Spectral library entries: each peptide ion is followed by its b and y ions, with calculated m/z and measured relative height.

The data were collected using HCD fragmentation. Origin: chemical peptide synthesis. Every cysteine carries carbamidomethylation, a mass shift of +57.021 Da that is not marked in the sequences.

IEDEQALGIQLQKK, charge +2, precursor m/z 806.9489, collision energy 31
147.113 9 y1
243.134 28 b2
275.208 19 y2
358.161 28 b3
403.266 15 y3
487.203 13 b4
516.350 22 y4
563.851 4 y10++
615.262 10 b5
628.372 10 y11++
644.409 29 y5
685.886 29 y12++
750.407 13 y13++
757.493 15 y6
799.383 5 b7
814.515 100 y7
856.405 8 b8
927.599 65 y8
969.489 5 b9
998.636 63 y9
1097.547 3 b10
1126.694 19 y10
1255.737 9 y11
1370.764 21 y12
1499.806 1 y13

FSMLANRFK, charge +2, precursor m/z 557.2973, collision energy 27
147.113 9 y1
235.108 38 b2
294.181 7 y2
318.185 1 y5++
366.148 23 b3
374.727 10 y6++
410.710 2 b7++
440.247 68 y7++
450.282 5 y3
479.232 6 b4
483.763 66 y8++
550.269 3 b5
564.325 32 y4
635.362 100 y5
748.446 63 y6
820.413 9 b7
879.487 44 y7
966.519 21 y8

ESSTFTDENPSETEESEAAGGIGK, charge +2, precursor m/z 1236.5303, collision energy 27
147.113 2 y1
204.134 22 y2
217.082 1 b2
304.114 1 b3
317.218 6 y3
374.240 10 y4
405.162 4 b4
431.261 35 y5
502.298 21 y6
552.230 7 b5
573.336 18 y7
653.278 4 b6
702.378 8 y8
731.339 4 y15++
768.305 8 b7
788.360 1 y16++
789.410 19 y9
897.347 9 b8
918.453 13 y10
960.919 3 y19++
1011.390 15 b9
1034.453 5 y20++
1047.495 12 y11
1084.977 2 y21++
1108.443 2 b10
1128.493 2 y22++
1148.543 31 y12
1195.475 2 b11
1277.586 10 y13
1324.518 4 b12
1364.618 10 y14
1425.565 2 b13
1461.670 100 y15
1554.608 1 b14
1575.713 27 y16
1683.650 1 b15
1704.756 9 y17
1819.783 10 y18
1920.830 8 y19

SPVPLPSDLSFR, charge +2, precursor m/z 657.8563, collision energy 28
175.119 4 y1
185.092 30 b2
284.160 39 b3
381.213 4 b4
411.211 18 y7++
467.753 3 y8++
494.297 7 b5
516.280 35 y9++
522.303 4 y4
565.814 16 y10++
637.330 3 y5
724.362 2 y6
821.415 51 y7
934.499 4 y8
1031.552 100 y9
1130.620 6 y10

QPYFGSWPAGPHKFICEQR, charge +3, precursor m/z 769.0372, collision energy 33
175.119 17 y1
226.119 5 b2
303.178 22 y2
432.220 3 y3
559.282 4 y8++
592.251 13 y4
607.809 4 y9++
636.319 14 y10++
671.838 6 y11++
705.335 18 y5
720.364 100 y12++
813.404 23 y13++
852.403 37 y6
856.920 11 y14++
857.430 12 b15++
885.431 42 y15++
958.965 21 y16++
980.498 25 y7
1040.497 15 y17++
1117.557 5 y8
1214.610 5 y9
1271.631 12 y10
1342.668 3 y11
1439.721 9 y12

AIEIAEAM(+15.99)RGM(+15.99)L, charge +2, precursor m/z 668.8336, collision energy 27
132.102 4 y1
185.128 68 b2
279.137 5 y2
314.171 100 b3
336.159 3 y3
355.670 1 y6++
420.191 2 y7++
427.255 24 b4
455.710 8 y8++
492.260 9 y4
498.292 11 b5
501.258 1 b9++
512.252 7 y9++
529.769 4 b10++
576.773 6 y10++
603.286 5 b11++
627.335 5 b6
633.315 1 y11++
639.295 17 y5
698.372 3 b7
710.332 34 y6
839.375 52 y7
845.407 1 b8
910.412 87 y8
1001.508 5 b9
1023.496 30 y9
1058.530 4 b10
1152.539 26 y10
1205.565 4 b11

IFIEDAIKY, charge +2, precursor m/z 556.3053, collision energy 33
182.081 10 y1
261.160 100 b2
310.176 91 y2
374.244 5 b3
423.260 15 y3
426.229 3 y7++
494.297 12 y4
499.763 2 y8++
503.286 2 b4
609.324 20 y5
618.313 2 b5
689.350 11 b6
738.367 36 y6
802.435 1 b7
851.451 70 y7
998.519 32 y8

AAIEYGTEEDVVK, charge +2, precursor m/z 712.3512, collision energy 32
143.081 19 b2
147.113 14 y1
246.181 16 y2
256.166 54 b3
345.250 13 y3
385.208 25 b4
410.208 1 y7++
438.719 1 y8++
460.277 17 y4
548.271 2 b5
584.772 1 y10++
589.319 19 y5
605.293 1 b6
641.314 1 y11++
706.341 1 b7
718.362 17 y6
819.409 20 y7
876.431 100 y8
1039.494 98 y9
1168.537 53 y10
1178.521 1 b11
1281.621 6 y11
1352.658 1 y12

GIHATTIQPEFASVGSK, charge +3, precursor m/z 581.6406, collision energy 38
147.113 42 y1
171.113 8 b2
234.145 20 y2
291.166 47 y3
308.172 45 b3
379.209 40 b4
390.235 30 y4
461.237 19 y9++
477.267 56 y5
480.257 30 b5
548.304 39 y6
581.304 95 b6
694.388 19 b7
695.372 67 y7
822.447 14 b8
824.415 32 y8
921.468 100 y9
1049.526 8 y10

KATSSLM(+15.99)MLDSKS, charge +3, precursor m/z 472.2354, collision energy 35
106.050 53 y1
200.139 9 b2
234.145 28 y2
275.148 4 y5++
294.671 3 b6++
301.187 6 b3
321.177 50 y3
368.189 18 b7++
388.219 8 b4
414.186 6 y7++
436.204 59 y4
475.251 44 b5
549.288 39 y5
588.335 100 b6
680.328 45 y6
735.371 21 b7
827.364 9 y7
866.411 10 b8